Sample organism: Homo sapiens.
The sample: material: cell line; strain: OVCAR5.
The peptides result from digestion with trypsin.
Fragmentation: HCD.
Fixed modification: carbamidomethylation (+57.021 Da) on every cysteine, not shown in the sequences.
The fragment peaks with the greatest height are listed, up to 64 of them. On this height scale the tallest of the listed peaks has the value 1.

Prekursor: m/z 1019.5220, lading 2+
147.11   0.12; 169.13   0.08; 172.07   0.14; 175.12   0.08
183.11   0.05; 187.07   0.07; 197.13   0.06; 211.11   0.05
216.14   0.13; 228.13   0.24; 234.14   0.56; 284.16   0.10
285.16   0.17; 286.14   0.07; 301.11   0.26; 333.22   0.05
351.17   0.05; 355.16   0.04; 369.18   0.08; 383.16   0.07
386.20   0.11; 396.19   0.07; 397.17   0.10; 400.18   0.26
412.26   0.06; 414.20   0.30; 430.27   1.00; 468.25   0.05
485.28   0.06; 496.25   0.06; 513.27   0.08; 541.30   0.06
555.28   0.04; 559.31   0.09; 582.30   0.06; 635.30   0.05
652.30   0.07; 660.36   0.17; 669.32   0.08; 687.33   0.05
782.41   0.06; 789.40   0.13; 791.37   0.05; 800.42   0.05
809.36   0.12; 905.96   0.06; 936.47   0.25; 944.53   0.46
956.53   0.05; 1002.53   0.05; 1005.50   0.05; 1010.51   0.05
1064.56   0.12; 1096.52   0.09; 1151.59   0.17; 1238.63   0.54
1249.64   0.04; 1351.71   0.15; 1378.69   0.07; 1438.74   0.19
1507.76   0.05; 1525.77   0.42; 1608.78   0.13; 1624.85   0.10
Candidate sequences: {"INGEVSSISSKFETEPVSK": "high"}
PTMs: none; Theoretical neutral mass: 2037.0266 Da; Precursor error: +1.4 ppm; Explained intensity: 82%; Cleavages seen: 17 of 18; Protein match: CD2-associated protein (CD2AP, Q9Y5K6); Taxon: Homo sapiens
Labelled peaks: 147.11 -> y1; 169.13 -> internal-PV-CO; 172.07 -> internal-NG; 187.07 -> internal-GE; 197.13 -> internal-PV; 211.11 -> b2-NH3; 216.14 -> y2-H2O; 228.13 -> b2; 234.14 -> y2; 284.16 -> internal-PVS; 285.16 -> b3; 301.11 -> internal-NGE; 333.22 -> y3; 386.20 -> a4; 396.19 -> b4-H2O; 397.17 -> b4-NH3; 400.18 -> internal-NGEV; 412.26 -> y4-H2O; 414.20 -> b4; 430.27 -> y4; 485.28 -> a5; 496.25 -> b5-NH3; 513.27 -> b5; 541.30 -> y5-H2O; 559.31 -> y5; 660.36 -> y6; 669.32 -> b7-H2O; 687.33 -> b7; 782.41 -> b8-H2O; 789.40 -> y7; 800.42 -> b8; 905.96 -> y17(2+); 936.47 -> y8; 1010.51 -> parent-H2O(2+); 1064.56 -> y9; 1151.59 -> y10; 1238.63 -> y11; 1249.64 -> b12; 1351.71 -> y12; 1378.69 -> b13; 1438.74 -> y13; 1507.76 -> y14-H2O; 1525.77 -> y14; 1608.78 -> b15; 1624.85 -> y15